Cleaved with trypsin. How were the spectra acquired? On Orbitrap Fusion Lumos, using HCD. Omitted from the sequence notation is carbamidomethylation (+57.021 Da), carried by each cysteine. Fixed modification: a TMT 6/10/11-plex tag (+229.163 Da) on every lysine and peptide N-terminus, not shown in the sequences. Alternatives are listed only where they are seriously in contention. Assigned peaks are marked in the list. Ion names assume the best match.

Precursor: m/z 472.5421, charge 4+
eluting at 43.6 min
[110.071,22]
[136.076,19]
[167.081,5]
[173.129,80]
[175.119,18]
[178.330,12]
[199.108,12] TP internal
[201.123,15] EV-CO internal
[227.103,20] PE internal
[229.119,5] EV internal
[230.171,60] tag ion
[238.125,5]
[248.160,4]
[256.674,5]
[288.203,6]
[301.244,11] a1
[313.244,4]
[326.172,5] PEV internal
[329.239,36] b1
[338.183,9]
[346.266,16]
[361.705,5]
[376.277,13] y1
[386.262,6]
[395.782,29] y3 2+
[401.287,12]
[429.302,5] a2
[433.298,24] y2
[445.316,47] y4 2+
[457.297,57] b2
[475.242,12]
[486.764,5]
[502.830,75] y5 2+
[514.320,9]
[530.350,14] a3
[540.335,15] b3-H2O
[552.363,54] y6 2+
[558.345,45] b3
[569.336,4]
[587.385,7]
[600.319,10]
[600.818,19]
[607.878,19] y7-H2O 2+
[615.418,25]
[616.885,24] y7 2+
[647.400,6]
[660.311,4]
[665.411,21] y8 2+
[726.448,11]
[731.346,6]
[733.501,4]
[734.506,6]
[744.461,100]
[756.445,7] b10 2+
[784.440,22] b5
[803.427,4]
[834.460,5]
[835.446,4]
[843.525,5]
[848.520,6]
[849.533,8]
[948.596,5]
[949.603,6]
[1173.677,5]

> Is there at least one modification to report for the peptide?
No, there is none to report.

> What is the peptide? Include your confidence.
VQTPEVDVKGK
Reliability: 99%

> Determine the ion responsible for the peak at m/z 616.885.
For m/z 616.885, the assignment is y7 2+: the last 7 residues (EVDVKGK), charge 2+.

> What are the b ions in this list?
b1, b2, b3, b5 and b10.